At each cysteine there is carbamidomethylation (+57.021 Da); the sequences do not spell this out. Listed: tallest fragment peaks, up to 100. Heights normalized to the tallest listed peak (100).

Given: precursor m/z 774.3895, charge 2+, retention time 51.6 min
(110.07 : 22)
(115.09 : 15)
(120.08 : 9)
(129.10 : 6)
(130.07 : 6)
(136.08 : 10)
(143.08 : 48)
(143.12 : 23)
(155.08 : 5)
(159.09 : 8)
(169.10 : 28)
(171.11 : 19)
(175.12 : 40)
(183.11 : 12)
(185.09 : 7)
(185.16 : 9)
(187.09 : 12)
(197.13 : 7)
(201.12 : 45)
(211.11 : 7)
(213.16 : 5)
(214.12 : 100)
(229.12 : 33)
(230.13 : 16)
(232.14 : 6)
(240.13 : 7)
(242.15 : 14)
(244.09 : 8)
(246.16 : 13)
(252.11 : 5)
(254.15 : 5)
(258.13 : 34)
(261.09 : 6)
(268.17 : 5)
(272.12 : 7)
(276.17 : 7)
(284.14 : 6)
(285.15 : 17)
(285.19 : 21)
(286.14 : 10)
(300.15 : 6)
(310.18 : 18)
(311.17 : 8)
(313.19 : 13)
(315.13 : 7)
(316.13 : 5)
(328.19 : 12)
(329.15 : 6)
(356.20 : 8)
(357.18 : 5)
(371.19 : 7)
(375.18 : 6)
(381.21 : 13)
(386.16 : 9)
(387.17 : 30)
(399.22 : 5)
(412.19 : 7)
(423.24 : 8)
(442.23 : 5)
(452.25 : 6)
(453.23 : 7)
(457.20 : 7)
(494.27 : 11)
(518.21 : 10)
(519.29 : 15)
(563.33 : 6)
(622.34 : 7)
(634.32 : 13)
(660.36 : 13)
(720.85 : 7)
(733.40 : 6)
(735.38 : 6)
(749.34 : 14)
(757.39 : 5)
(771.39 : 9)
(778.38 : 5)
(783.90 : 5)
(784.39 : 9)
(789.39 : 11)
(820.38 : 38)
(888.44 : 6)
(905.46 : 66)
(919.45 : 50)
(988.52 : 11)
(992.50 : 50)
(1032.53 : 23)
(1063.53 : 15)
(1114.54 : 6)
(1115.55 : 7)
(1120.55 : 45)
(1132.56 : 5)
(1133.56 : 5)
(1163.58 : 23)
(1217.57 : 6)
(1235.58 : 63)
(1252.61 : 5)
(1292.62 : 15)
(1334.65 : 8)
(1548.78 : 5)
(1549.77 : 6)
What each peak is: 115.09 = a2; 120.08 = imm F; 143.08 = b2; 159.09 = imm W; 175.12 = y1; 214.12 = b3; 242.15 = internal AAV; 244.09 = internal DGA; 272.12 = internal VDG; 276.17 = y2; 285.19 = a4; 286.14 = internal AVD; 313.19 = b4; 357.18 = internal AAVD; 423.24 = y3; 453.23 = y7²⁺; 494.27 = y4; 622.34 = y5; 888.44 = y7-NH3; 905.46 = y7; 992.50 = y8; 1063.53 = y9; 1120.55 = y10; 1217.57 = y11-H2O; 1235.58 = y11; 1334.65 = y12
Assignment: AAAVDGASPWQAFTR 90%
PTMs: none | Molecular formula: C69H102N20O21 | Cleavages seen: 12 of 14 | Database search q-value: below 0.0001 | Protein: Sugar transport protein (ABC superfamily, membrane) (FRAAL3763, Q0RJA6)

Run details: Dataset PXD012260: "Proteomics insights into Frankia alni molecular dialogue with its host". The sample derives from Frankia alni ACN14a. Enzymatic digestion was performed using trypsin. Instrument: Q Exactive.